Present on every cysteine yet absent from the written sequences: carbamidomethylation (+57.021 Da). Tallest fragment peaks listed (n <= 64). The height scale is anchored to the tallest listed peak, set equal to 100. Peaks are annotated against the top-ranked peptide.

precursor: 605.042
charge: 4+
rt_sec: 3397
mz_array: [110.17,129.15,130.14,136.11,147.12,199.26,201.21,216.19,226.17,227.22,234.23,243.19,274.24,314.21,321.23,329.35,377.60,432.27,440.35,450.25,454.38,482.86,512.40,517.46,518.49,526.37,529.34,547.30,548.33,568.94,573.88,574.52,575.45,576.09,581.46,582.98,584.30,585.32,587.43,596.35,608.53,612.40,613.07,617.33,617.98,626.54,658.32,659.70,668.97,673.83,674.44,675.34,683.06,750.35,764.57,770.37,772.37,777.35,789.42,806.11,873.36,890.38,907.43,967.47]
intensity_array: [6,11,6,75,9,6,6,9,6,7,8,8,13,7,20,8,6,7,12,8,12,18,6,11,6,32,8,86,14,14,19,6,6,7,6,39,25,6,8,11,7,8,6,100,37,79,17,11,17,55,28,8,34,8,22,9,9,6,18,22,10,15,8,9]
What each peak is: 110.17 imm H, 129.15 a1 or y1-18, 136.11 imm Y, 147.12 y1, 216.19 y2-18, 234.23 y2, 274.24 y5^2+, 321.23 y3, 432.27 y4-18, 450.25 y4, 454.38 b7^2+, 482.86 b8^2+, 526.37 b9^2+, 529.34 y5-18, 547.30 y5, 548.33 y5 isotope, 573.88 b10-18^2+, 582.98 b10^2+, 584.30 b5, 585.32 b5 isotope, 617.33 b11-18^2+, 626.54 b11^2+, 658.32 y6-17, 673.83 b12-18^2+, 675.34 y6, 683.06 b12^2+, 764.57 b13^2+, 770.37 b6, 772.37 y7-17, 789.42 y7, 806.11 b14-18^2+, 890.38 y8 or b7-17, 907.43 b7
Rank 1: RPTNDWHGSLSLYTNQPESSK
ID confidence: 0.99
PTMs: none; Elemental formula: C104H157N31O36; Theoretical neutral mass: 2416.1408 Da; Backbone bonds with an ion: 16 of 20; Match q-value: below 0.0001; Neutral mass: 2416.139 Da; Stretches of unproven order: R1-D5

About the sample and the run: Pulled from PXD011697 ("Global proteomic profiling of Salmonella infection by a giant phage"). Sample details: organism: Salmonella enterica serovar Typhimurium; material: cells; medium: M9CA medium with glucose. Peptides were produced with trypsin as the protease. Data were collected on Orbitrap Fusion Lumos. Fragments were measured at unit resolution, so match them within 0.5 m/z.